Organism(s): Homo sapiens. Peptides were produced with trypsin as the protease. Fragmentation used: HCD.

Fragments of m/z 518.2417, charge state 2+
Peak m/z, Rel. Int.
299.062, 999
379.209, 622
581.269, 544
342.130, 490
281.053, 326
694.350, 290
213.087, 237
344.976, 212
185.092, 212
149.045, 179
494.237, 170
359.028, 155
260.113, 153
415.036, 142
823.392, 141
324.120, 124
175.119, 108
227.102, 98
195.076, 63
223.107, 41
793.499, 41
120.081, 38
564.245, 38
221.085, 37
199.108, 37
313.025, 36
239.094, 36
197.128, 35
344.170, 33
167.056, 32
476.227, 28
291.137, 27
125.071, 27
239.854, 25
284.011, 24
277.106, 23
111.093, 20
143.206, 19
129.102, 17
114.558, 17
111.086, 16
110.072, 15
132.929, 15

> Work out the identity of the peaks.
F immonium = 120.081, y1 = 175.119, a2 = 185.092, b2-H2O = 195.076, int(PE-CO) = 199.108, b2 = 213.087, int(PE) = 227.102, y5^2+ = 291.137, b3-H2O = 324.120, b3 = 342.130, y3 = 379.209, y4-H2O = 476.227, y4 = 494.237, y5-NH3 = 564.245, y5 = 581.269, y6 = 694.350, y7 = 823.392

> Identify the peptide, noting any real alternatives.
DPEISN[Deamidated]GFR, probability 0.99

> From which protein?
Sestrin-3 (SESN3, P58005), residues 217 to 225.